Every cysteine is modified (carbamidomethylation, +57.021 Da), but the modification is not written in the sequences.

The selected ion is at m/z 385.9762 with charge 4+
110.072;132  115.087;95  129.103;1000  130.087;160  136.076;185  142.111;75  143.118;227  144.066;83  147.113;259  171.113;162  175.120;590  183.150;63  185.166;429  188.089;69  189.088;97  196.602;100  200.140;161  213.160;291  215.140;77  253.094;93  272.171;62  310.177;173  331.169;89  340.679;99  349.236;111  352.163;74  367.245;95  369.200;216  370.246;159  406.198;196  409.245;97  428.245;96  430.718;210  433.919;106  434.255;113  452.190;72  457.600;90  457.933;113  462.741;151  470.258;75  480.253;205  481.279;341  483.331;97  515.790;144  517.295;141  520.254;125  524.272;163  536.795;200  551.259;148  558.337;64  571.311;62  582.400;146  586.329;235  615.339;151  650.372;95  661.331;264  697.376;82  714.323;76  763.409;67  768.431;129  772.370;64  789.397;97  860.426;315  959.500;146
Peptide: GIAKVLVAQHDVYK
Estimated probability: 99%
Alternatives: none close
Calculated monoisotopic mass: 1539.8773 Da; Precursor error: -1.0 ppm; Explained intensity: 52%; Backbone bonds with an ion: 12 of 13; Protein: Electron transfer flavoprotein subunit alpha, mitochondrial (ETFA, P13804); Location: 72-85; Species: Homo sapiens; Observed mass: 1539.876 Da; Residues the ladder does not order: G1-I2
Interpreted peaks:
ion	m/z
imm. H	110.07
y1-H2O	129.10
y1-NH3	130.09
imm. Y	136.08
a2	143.12
y1	147.11
b2	171.11
y2	310.18
y5(2+)	331.17
HDV internal	352.16
b4	370.25
y3	409.25
y7(2+)	430.72
y11(3+)	433.92
y11(3+) M+1	434.26
AQHD internal	452.19
y12(3+)	457.60
y12(3+) M+1	457.93
y8(2+)	480.25
y4	524.27
y9(2+)	536.80
b6	582.40
y10(2+)	586.33
y11(2+)	650.37
y5	661.33
y6-NH3	772.37
y6	789.40
y7	860.43
y8	959.50

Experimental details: The specimen is from Homo sapiens. How were the ions fragmented? By HCD.